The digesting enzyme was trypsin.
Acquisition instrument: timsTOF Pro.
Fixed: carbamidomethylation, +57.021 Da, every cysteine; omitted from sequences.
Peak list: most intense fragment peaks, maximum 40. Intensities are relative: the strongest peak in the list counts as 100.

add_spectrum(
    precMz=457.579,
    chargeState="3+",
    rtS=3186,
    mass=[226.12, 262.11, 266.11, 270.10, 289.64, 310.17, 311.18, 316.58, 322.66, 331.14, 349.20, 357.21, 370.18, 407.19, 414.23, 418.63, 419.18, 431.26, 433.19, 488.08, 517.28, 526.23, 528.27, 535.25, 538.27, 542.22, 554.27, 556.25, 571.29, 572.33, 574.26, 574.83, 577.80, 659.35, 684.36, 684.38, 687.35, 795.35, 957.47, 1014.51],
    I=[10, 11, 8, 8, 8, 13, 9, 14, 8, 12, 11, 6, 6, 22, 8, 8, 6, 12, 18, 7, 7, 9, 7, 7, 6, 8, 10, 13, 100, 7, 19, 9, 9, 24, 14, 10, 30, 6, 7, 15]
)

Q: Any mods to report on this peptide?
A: Modifications to report: none.

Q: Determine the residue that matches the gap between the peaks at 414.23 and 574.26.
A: Taking the difference yields 160.03, in agreement with cysteine (C) with carbamidomethylation, residue mass 160.03.

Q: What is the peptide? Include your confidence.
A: LDKGCLIFNYK
P(correct): 99%

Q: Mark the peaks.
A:
  310.17 y2
  571.29 y4
  684.38 y5
  957.47 y7
  1014.51 y8
  357.21 b3
  414.23 b4
  574.26 b5
  687.35 b6
  407.19 y3-NH3
  554.27 y4-NH3
  556.25 b5-H2O
  659.35 a6
  331.14 int GCL

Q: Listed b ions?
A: b3, b4, b5 and b6.

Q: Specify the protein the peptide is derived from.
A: Nucleoid-associated protein (SAMN05444388_102499, A0A1M5JEX9), residues 163 to 173 (not unique: other genes encoding it, 1).

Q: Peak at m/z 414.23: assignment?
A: Peak m/z 414.23 -> b4: the first 4 residues (LDKG), charge 1+.